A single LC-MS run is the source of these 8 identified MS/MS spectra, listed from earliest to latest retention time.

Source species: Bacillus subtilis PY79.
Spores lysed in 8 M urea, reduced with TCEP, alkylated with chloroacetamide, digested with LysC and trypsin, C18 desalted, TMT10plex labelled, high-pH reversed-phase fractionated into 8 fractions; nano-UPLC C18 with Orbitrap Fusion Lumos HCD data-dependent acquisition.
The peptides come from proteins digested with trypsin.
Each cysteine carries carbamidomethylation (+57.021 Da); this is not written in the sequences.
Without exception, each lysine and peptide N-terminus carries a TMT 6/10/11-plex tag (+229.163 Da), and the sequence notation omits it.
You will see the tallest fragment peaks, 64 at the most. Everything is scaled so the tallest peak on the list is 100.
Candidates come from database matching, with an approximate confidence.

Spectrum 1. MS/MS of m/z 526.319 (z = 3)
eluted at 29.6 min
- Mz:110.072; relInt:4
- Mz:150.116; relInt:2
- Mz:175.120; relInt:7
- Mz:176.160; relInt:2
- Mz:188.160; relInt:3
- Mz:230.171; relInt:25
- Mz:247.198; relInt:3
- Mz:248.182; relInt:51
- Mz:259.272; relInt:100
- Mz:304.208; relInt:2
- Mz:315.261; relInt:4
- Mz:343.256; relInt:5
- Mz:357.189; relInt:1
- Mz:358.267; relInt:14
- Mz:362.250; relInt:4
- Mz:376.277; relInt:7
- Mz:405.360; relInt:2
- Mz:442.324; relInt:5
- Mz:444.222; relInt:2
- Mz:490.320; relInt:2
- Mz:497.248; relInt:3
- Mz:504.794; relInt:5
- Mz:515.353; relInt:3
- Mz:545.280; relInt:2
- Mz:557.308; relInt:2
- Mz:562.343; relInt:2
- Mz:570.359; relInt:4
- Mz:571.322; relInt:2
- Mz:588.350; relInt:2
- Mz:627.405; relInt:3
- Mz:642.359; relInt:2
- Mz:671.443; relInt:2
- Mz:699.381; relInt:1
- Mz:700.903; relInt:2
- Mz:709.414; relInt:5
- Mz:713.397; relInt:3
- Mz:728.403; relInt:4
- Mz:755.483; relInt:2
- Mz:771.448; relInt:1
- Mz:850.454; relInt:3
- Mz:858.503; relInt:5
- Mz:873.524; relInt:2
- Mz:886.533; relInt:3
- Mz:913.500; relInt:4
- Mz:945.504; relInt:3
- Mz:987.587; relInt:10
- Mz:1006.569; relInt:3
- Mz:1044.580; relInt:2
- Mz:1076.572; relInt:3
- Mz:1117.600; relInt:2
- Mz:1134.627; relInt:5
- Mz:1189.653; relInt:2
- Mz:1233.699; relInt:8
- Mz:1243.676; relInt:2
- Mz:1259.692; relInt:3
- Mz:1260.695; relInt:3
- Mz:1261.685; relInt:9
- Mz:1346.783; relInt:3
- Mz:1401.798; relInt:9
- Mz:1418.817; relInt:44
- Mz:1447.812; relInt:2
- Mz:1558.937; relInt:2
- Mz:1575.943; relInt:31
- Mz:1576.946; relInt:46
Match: LVQGCTGVKR selected as M+1
ID confidence: 0.90
Next best: none
Formula: C62[13C]8H124N18[15N]2O18S; Monoisotopic mass: 1574.9332 Da; From protein: DNA polymerase III PolC-type (polC, P13267); Observed mass: 1575.935 Da (M+1 peak)
Marked peaks:
- y1, 175.120
- cleaved tag, 230.171
- a1, 315.261
- b1, 343.256
- b2, 442.324
- y2-NH3, 515.353
- b4, 627.405
- y4-NH3, 671.443
- b7, 945.504
- y7, 1006.569
- b8, 1044.580
- y8-NH3, 1117.600
- y8, 1134.627
- y9, 1233.699
- prec, 1575.943
- prec 13C, 1576.946

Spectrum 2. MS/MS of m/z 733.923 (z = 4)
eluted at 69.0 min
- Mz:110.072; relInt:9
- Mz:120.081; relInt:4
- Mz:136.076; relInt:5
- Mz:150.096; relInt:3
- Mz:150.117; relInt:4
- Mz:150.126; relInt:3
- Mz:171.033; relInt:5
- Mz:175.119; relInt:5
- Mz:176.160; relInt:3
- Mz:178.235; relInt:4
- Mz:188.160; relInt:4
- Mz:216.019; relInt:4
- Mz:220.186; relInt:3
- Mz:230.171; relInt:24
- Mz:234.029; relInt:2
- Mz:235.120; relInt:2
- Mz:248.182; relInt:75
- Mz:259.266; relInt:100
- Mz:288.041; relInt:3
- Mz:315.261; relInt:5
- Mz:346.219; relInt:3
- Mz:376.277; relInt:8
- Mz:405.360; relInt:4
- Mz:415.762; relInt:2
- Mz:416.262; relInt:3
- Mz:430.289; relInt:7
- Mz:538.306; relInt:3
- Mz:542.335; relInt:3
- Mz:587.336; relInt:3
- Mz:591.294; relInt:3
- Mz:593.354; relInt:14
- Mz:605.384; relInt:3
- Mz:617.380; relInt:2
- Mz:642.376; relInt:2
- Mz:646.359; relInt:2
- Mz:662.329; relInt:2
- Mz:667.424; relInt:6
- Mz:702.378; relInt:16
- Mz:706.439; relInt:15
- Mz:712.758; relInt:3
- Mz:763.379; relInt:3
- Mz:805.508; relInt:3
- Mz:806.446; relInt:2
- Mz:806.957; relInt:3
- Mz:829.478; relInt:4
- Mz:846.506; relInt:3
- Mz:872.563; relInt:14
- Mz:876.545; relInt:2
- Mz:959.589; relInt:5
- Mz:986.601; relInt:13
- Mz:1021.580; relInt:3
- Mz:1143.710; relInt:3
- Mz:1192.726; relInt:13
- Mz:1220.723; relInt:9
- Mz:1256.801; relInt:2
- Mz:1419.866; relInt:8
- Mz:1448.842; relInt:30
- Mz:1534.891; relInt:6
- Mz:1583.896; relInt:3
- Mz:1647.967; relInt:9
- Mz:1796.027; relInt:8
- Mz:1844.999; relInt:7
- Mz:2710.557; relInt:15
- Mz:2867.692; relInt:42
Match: LGKDNPHLDYIAILSM(ox)GSKR selected as M+1
ID confidence: 0.85
Next best: none
Formula: C122[13C]12H222N31[15N]3O36S; Monoisotopic mass: 2930.6620 Da; From protein: Oligoribonuclease NrnB (nrnB, O31824); Observed mass: 2931.663 Da (M+1 peak)
Marked peaks:
- H immonium, 110.072
- Y immonium, 136.076
- y1, 175.119
- cleaved tag, 230.171
- a1, 315.261
- b6++, 542.335
- b10++, 806.446
- y6-CH4SO, 846.506
- b4, 872.563
- y7-CH4SO, 959.589
- b5, 986.601
- y9-CH4SO, 1143.710
- a7, 1192.726
- b7, 1220.723
- y10-CH4SO, 1256.801
- y11-CH4SO, 1419.866
- b9, 1448.842
- y12-CH4SO, 1534.891
- y13-CH4SO, 1647.967
- b12, 1796.027

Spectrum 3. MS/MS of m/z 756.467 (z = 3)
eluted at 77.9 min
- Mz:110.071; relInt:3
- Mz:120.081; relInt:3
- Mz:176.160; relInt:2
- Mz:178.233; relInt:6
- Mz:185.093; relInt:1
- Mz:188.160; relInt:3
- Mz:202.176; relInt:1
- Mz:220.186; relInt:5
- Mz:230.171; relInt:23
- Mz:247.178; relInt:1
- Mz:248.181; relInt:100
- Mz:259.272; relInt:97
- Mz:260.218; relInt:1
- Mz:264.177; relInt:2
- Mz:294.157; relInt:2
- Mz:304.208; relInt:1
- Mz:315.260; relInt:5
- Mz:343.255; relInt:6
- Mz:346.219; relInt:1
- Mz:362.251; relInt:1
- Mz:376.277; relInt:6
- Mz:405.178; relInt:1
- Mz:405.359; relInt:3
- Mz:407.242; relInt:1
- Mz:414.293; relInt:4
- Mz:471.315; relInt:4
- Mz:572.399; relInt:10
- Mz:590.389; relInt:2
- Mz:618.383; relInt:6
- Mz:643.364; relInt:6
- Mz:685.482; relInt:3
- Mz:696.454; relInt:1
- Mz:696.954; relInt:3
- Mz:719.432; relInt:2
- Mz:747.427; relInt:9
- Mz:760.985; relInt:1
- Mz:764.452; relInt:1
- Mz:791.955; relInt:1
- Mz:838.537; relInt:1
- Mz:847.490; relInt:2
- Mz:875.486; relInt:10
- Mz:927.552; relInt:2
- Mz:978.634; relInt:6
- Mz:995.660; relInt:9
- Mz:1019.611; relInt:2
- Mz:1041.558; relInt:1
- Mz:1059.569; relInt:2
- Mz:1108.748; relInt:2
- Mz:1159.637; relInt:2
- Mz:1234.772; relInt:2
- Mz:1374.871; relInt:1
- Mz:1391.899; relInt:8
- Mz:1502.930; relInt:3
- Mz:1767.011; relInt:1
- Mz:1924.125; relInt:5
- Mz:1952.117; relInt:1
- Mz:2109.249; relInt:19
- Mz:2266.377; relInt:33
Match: LAGFEQPSVLPGRLPVK selected as M+1
ID confidence: 0.99
Next best: none
Formula: C100[13C]8H178N24[15N]2O26; Monoisotopic mass: 2265.3615 Da; From protein: Surfactin synthase subunit 2 (srfAB, Q04747); Observed mass: 2266.379 Da (M+1 peak)
Marked peaks:
- F immonium, 120.081
- cleaved tag, 230.171
- a1, 315.260
- b1, 343.255
- y1, 376.277
- internal FEQ, 405.178
- b2, 414.293
- b3, 471.315
- y3, 572.399
- a4, 590.389
- b4, 618.383
- y4, 685.482
- y11++, 696.454
- y11++ 13C, 696.954
- a5, 719.432
- b5, 747.427
- a6, 847.490
- b6, 875.486
- y7-NH3, 978.634
- y7, 995.660
- b8-H2O, 1041.558
- b8, 1059.569
- y8, 1108.748
- y11-NH3, 1374.871
- y11, 1391.899
- y12-NH3, 1502.930
- y16, 1924.125
- prec, 2266.377

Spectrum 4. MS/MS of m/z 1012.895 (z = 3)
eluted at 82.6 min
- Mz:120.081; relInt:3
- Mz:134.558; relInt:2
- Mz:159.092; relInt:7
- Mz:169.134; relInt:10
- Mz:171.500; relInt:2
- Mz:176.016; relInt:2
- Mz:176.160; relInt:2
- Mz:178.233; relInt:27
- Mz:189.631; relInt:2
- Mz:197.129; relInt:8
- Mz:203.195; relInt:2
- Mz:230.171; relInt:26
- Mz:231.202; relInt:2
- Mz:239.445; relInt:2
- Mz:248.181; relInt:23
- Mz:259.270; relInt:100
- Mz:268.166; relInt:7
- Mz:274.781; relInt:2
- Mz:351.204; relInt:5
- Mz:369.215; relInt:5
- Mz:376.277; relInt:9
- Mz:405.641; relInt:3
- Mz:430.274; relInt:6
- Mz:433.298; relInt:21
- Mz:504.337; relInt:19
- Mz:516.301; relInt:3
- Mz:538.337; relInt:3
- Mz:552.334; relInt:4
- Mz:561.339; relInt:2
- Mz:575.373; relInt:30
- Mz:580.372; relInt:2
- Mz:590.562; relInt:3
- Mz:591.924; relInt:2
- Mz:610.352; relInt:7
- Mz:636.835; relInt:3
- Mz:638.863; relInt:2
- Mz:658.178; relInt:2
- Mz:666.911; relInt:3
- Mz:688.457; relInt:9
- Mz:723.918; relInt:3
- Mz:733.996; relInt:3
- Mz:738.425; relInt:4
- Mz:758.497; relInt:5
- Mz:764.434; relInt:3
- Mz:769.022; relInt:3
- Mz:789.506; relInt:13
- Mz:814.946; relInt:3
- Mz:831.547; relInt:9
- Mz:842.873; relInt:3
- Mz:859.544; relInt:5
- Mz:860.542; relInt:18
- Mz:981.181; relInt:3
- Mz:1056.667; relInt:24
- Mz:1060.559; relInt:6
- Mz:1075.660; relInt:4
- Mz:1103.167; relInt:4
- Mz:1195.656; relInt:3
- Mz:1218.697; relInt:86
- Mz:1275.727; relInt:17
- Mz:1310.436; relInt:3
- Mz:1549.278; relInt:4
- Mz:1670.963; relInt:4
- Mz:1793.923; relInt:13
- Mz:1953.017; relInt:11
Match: GKNTPFN(deam)GISCTGWPVATIAAGK selected as M+1
ID confidence: 0.90
Next best: none
Formula: C128[13C]12H222N31[15N]3O38S; Monoisotopic mass: 3034.6519 Da; From protein: Dihydroorotase (pyrC, P25995); Observed mass: 3035.663 Da (M+1 peak)
Marked peaks:
- F immonium, 120.081
- W immonium, 159.092
- internal PV-CO, 169.134
- internal PV, 197.129
- cleaved tag, 230.171
- internal PVA, 268.166
- internal PVAT, 369.215
- y1, 376.277
- b4++, 430.274
- y2, 433.298
- y3, 504.337
- b6++, 552.334
- y4, 575.373
- y5, 688.457
- b10++, 738.425
- b3, 758.497
- y6, 789.506
- a4, 831.547
- b4, 859.544
- y7, 860.542
- y9, 1056.667
- b7, 1218.697
- b8, 1275.727
- b13, 1793.923

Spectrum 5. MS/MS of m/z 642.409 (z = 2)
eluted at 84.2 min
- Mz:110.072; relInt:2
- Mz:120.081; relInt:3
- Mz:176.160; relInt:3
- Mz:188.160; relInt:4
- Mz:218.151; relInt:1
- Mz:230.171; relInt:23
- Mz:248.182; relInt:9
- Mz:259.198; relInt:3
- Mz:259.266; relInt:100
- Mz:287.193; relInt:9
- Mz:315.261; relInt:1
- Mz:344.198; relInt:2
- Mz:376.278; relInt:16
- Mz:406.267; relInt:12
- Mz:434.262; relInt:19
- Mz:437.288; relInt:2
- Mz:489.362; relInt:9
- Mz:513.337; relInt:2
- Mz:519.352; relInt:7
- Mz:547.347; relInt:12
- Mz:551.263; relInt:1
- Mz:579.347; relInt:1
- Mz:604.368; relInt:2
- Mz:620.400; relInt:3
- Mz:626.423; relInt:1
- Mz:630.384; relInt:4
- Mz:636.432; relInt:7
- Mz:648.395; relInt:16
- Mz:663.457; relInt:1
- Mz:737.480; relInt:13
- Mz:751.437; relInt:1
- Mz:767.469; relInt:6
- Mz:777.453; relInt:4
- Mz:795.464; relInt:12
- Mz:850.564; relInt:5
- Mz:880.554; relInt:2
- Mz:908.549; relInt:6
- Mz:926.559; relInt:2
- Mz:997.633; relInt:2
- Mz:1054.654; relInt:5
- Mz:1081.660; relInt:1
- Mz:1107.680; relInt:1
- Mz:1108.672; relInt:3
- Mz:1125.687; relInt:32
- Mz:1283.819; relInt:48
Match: GFITFLK
ID confidence: 0.99
Next best: none
Formula: C58[13C]8H104N10[15N]2O13; Monoisotopic mass: 1282.8055 Da; From protein: D-alanyl-D-alanine carboxypeptidase DacF (dacF, P38422); Observed mass: 1282.803 Da
Marked peaks:
- F immonium, 120.081
- cleaved tag, 230.171
- a1, 259.198
- b1, 287.193
- y1, 376.278
- a2, 406.267
- b2, 434.262
- y2, 489.362
- a3, 519.352
- b3, 547.347
- a4, 620.400
- b4-H2O, 630.384
- y3, 636.432
- b4, 648.395
- y4, 737.480
- a5, 767.469
- b5-H2O, 777.453
- b5, 795.464
- y5, 850.564
- a6, 880.554
- b6, 908.549
- y6, 997.633
- prec, 1283.819

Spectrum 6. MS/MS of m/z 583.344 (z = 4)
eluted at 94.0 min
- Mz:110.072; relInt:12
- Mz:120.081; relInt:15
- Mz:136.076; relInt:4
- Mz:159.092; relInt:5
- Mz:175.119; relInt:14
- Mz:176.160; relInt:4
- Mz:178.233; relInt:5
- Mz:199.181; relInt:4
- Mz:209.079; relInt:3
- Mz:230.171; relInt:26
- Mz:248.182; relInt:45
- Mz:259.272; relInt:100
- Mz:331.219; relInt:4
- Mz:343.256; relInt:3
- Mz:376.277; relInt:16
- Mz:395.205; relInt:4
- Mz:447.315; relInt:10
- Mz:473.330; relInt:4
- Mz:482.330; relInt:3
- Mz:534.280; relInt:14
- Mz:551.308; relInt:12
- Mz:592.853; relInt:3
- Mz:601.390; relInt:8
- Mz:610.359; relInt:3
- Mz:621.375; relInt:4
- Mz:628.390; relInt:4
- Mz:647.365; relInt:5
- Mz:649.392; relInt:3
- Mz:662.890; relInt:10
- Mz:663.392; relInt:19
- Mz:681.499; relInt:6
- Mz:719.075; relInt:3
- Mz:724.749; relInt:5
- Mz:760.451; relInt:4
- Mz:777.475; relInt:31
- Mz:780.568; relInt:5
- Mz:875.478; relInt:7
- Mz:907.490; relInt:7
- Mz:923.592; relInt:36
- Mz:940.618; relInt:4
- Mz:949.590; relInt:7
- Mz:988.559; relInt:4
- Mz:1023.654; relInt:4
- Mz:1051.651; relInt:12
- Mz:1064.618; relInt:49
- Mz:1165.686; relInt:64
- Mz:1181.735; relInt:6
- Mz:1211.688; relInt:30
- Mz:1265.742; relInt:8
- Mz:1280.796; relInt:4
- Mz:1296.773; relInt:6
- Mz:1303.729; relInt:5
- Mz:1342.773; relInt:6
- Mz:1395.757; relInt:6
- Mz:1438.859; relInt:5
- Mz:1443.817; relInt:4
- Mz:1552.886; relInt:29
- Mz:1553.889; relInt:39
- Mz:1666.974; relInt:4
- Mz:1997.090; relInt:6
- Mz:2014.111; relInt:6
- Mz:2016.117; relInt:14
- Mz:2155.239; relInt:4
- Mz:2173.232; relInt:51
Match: TFNKDFLIDLIGYRR selected as M+1
ID confidence: 0.99
Next best: none
Formula: C103[13C]8H175N25[15N]2O27; Monoisotopic mass: 2328.3360 Da; From protein: 2-oxoglutarate dehydrogenase E1 component (odhA, P23129); Observed mass: 2329.347 Da (M+1 peak)
Marked peaks:
- F immonium, 120.081
- Y immonium, 136.076
- y1, 175.119
- cleaved tag, 230.171
- b1, 331.219
- y4-NH3, 534.280
- y4, 551.308
- y5-NH3, 647.365
- b7++, 662.890
- b7++ 13C, 663.392
- y6-NH3, 760.451
- y6, 777.475
- y7-NH3, 875.478
- b4, 949.590
- y8-NH3, 988.559
- b5, 1064.618
- b6, 1211.688
- y10, 1265.742
- b9, 1552.886
- b9 13C, 1553.889
- b14, 2155.239

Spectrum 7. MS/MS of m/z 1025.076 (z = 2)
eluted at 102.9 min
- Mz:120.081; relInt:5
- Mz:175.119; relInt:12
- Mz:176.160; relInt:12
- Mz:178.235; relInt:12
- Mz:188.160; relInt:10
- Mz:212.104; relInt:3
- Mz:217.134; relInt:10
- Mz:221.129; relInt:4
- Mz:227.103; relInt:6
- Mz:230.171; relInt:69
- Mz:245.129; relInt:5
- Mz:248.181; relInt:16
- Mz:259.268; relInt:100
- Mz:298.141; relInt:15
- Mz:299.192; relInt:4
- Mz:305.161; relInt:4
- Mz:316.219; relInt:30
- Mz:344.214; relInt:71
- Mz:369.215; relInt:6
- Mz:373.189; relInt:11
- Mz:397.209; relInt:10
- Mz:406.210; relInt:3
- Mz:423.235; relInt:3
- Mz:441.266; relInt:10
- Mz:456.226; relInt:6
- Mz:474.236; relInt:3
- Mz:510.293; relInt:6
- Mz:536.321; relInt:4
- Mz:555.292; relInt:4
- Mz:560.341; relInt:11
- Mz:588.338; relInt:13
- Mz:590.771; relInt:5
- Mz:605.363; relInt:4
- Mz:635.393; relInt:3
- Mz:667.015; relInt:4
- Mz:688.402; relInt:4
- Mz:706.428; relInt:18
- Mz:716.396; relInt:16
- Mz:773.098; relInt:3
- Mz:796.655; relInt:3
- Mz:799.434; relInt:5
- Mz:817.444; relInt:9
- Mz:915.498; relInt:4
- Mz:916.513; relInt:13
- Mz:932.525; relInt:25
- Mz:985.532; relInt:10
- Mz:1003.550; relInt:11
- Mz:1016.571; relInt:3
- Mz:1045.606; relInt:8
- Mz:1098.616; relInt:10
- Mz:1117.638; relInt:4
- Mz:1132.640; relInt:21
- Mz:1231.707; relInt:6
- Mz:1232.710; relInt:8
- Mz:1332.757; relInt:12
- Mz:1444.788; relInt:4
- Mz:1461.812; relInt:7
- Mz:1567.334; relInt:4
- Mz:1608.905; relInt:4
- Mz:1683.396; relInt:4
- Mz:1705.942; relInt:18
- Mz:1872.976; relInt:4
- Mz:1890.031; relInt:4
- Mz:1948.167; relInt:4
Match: NPFQTVSLPEAVLTFR selected as M+1
ID confidence: 0.99
Next best: none
Formula: C92[13C]4H151N22[15N]O26; Monoisotopic mass: 2047.1305 Da; From protein: 3'-5' exonuclease DinG (dinG, P54394); Observed mass: 2048.137 Da (M+1 peak)
Marked peaks:
- F immonium, 120.081
- y1, 175.119
- internal PF-CO, 217.134
- internal PE, 227.103
- cleaved tag, 230.171
- internal PF, 245.129
- internal PEA, 298.141
- y2-NH3, 305.161
- a1, 316.219
- b1, 344.214
- internal PFQ, 373.189
- internal PEAV, 397.209
- y3-NH3, 406.210
- y3, 423.235
- b2, 441.266
- internal PFQT, 474.236
- internal PEAVL, 510.293
- y4, 536.321
- a3, 560.341
- b3, 588.338
- y5, 635.393
- a4, 688.402
- y6, 706.428
- b4, 716.396
- b5-H2O, 799.434
- b5, 817.444
- y8-NH3, 915.498
- b6, 916.513
- y8, 932.525
- b7-H2O, 985.532
- b7, 1003.550
- y9, 1045.606
- b8-H2O, 1098.616
- y10, 1132.640
- y11, 1231.707
- y11 13C, 1232.710
- y12, 1332.757
- b13-NH3, 1608.905

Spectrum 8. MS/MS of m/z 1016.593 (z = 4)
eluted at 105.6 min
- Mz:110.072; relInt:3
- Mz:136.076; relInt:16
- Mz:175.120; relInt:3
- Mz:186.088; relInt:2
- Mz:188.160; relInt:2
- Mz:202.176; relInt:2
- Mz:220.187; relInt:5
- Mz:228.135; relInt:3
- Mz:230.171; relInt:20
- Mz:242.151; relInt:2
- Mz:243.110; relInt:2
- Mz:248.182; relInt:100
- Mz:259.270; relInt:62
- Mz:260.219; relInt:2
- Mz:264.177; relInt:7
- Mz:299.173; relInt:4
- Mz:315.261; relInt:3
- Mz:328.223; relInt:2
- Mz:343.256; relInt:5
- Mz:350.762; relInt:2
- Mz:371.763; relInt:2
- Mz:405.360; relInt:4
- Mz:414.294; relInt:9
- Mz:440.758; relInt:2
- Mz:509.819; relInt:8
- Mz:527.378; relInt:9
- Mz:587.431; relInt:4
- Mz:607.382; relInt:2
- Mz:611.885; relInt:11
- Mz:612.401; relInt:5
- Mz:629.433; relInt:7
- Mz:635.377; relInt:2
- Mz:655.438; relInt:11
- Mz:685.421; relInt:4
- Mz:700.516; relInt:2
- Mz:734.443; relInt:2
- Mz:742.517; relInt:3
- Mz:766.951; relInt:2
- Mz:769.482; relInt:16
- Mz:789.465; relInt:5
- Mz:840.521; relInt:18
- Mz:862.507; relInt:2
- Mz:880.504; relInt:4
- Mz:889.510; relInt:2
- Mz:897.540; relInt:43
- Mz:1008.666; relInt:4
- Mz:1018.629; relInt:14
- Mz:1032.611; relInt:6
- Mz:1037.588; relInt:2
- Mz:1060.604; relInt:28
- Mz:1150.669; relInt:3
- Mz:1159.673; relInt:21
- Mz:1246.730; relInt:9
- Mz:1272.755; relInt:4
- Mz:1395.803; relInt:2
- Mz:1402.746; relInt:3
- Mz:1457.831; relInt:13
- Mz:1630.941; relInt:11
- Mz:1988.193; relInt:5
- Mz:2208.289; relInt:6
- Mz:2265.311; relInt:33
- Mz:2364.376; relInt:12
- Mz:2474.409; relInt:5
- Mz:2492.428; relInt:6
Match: LALQNAGYVINAIQVGGYKPSTVIDFEIPKR selected as M+1
ID confidence: 0.99
Next best: none
Formula: C179[13C]12H308N43[15N]3O50; Monoisotopic mass: 4061.3286 Da; From protein: Alpha-galactosidase (melA, O34645); Observed mass: 4062.343 Da (M+1 peak)
Marked peaks:
- Y immonium, 136.076
- y1, 175.120
- internal NA, 186.088
- internal IN, 228.135
- cleaved tag, 230.171
- internal LQ, 242.151
- internal QN, 243.110
- internal INA, 299.173
- a1, 315.261
- b1, 343.256
- y4++, 371.763
- b2, 414.294
- y6++, 509.819
- b3, 527.378
- y3-NH3, 612.401
- y3, 629.433
- internal GGYK, 635.377
- b4, 655.438
- y4, 742.517
- b5, 769.482
- b6, 840.521
- b7, 897.540
- y6, 1018.629
- a8, 1032.611
- b8, 1060.604
- b9, 1159.673
- b10, 1272.755
- y21++, 1395.803
- b12, 1457.831
- y12, 1630.941
- y13, 1988.193
- y15, 2208.289
- y16, 2265.311
- y17, 2364.376
- y18-H2O, 2474.409
- y18, 2492.428